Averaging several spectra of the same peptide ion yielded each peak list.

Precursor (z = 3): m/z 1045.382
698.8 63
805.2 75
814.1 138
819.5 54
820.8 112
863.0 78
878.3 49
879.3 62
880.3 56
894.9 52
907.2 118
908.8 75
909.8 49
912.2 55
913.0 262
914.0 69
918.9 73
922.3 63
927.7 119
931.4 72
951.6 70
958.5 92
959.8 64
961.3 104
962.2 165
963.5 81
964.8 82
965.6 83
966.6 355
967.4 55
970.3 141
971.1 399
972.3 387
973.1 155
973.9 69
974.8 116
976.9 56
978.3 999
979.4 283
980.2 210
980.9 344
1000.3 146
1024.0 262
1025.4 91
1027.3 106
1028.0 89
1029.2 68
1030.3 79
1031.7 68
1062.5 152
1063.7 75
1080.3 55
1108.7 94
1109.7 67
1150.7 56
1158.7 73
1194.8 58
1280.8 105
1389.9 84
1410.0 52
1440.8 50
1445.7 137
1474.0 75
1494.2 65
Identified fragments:
| m/z | ion |
|---|---|
| 819.5 | y7 |
| 1062.5 | y10 +GGE |
| 1280.8 | y12 +SM |
| 820.8 | y15^2+ +DDE |
| 961.3 | y17^2+ +S(+79.97)D |
| 927.7 | b15^2+ |
| 971.1 | b16^2+ +S |
| 931.4 | y8-NH3 |
| 976.9 | y18-H3PO4^2+ |
| 1389.9 | y25-H3PO4^2+ |
| 922.3 | b16-H3PO4^2+ |
| 1028.0 | b17-H2O^2+ |
| 1063.7 | y10 isotope |
Suggested sequence: (+28.03)-TQ(+0.98)TEEEAEHES(+79.97)DDDESMGGEEEEEAGK(+28.03) [0.40]; (+28.03)-T(+79.97)Q(+0.98)TEEEAEHESDDDESMGGEEEEEAGK(+28.03) [0.25]; (+28.03)-TQ(+0.98)T(+79.97)EEEAEHESDDDESMGGEEEEEAGK(+28.03) [0.25]
These differ only in where the modification sits.
Taxon: Arabidopsis thaliana

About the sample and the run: The sample is from Arabidopsis thaliana. Fragmentation type: CID. Fragments were measured at unit resolution, so match them within 0.5 m/z.